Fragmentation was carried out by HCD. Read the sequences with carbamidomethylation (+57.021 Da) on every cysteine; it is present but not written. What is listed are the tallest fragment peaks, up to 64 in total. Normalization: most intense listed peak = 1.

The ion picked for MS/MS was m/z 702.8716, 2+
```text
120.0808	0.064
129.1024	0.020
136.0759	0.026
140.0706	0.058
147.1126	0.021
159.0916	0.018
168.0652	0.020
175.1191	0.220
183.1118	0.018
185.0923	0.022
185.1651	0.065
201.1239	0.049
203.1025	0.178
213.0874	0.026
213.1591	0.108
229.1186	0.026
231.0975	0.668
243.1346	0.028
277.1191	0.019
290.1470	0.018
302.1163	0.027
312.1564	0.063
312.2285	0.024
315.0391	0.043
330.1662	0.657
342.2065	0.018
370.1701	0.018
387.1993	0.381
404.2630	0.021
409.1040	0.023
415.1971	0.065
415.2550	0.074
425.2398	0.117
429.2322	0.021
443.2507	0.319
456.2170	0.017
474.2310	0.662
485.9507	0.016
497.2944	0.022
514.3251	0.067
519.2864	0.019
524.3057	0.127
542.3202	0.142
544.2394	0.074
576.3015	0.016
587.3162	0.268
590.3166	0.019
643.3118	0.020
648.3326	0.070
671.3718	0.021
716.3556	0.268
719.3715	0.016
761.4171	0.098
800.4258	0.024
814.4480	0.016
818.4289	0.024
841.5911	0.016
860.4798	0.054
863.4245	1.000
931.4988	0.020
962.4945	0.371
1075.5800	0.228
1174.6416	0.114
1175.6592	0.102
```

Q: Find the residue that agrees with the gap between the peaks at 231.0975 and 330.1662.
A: With a residue mass of 99.0684, valine (V) matches the gap of 99.0687.

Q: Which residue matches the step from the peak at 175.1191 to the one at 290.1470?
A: The two peaks differ by 115.0279; this matches aspartate (D), residue mass 115.0269.

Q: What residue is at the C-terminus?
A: It is arginine (R).

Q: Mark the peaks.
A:
ion	m/z
y7	863.4245
b2	231.0975
y4	474.2310
b3	330.1662
y3	387.1993
y8	962.4945
b4	443.2507
y5	587.3162
y6	716.3556
y9	1075.5800
y1	175.1191
a2	203.1025
b5	542.3202
b5-H2O	524.3057
b4-H2O	425.2398
y10	1174.6416
internal VL	213.1591
a4	415.2550
a5	514.3251
internal VL-CO	185.1651
F immonium	120.0808
b3-H2O	312.1564
internal LS	201.1239
internal EL	243.1346
b2-H2O	213.0874
internal EV	229.1186
b7-H2O	800.4258
internal VLV	312.2285
b7	818.4289
internal SP	185.0923
b6-H2O	671.3718
internal FE	277.1191
y3-NH3	370.1701
y2	290.1470
internal LS-H2O	183.1118
y4-H2O	456.2170

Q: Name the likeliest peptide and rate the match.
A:
#1 TEVLVFELSPDR [99%]

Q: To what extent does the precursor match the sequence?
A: By calculation the m/z is 702.8721, which means an error of -0.7 ppm.

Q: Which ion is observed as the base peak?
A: The m/z 863.4245 peak is y7, meaning the last 7 residues (FELSPDR), charge 1+.

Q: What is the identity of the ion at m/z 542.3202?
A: You are looking at b5 at m/z 542.3202, which corresponds to the first 5 residues (TEVLV), charge 1+.